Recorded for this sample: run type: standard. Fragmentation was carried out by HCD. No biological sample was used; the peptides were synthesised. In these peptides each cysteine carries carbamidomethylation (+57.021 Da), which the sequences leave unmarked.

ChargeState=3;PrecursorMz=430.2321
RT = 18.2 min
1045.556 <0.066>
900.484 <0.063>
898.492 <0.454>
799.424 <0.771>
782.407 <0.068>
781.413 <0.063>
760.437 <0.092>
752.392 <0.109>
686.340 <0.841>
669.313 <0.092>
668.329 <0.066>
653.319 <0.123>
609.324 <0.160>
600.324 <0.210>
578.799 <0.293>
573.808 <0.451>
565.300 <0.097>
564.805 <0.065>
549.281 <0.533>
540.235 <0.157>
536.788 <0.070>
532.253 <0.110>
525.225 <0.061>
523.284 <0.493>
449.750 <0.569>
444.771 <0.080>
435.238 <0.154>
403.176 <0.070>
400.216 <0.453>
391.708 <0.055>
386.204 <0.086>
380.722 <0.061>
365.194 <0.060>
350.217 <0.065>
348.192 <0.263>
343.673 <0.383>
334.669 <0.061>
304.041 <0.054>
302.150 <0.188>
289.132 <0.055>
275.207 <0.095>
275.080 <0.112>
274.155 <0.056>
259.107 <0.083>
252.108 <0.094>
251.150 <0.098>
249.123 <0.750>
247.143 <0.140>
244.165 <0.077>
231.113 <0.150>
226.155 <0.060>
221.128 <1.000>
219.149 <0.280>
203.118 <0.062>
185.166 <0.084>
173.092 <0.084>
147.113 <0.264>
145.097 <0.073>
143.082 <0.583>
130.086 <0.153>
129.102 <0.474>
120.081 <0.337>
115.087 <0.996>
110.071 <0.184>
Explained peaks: y1 at 147.113 | y2 at 275.207 | y3 at 435.238 | y4 at 549.281 | y5 at 686.340 | y5++ at 343.673 | y6 at 799.424 | y6++ at 400.216 | y7 at 898.492 | y7++ at 449.750 | y8 at 1045.556 | y8++ at 523.284 | y9++ at 573.808 | y10++ at 609.324 | b2 at 143.082 | y1-H2O at 129.102 | y1-NH3 at 130.086 | y4-NH3 at 532.253 | y5-NH3 at 669.313 | y9-H2O++ at 564.805 | y9-NH3++ at 565.300 | y10-H2O++ at 600.324 | a2 at 115.087 | internal AT-CO at 145.097 | internal AT at 173.092 | internal FV-CO at 219.149 | internal TF-CO at 221.128 | internal TF-H2O at 231.113 | internal FV at 247.143 | internal TF at 249.123 | internal LH at 251.150 | internal HN at 252.108 | internal NC at 275.080 | internal CK at 289.132 | internal TFV at 348.192 | internal VLH at 350.217 | internal LHN at 365.194 | internal NCK at 403.176 | internal LHNC at 525.225 | internal HNCK at 540.235 | imm. H at 110.071 | imm. F at 120.081
Leading candidate: AATFVLHNCKK (99%)
Chemical formula: C57H93N17O15S | Precursor mass error: -1.0 ppm | Share of listed intensity explained: 86% | Measured neutral mass: 1287.674 Da | Order taken from the database: none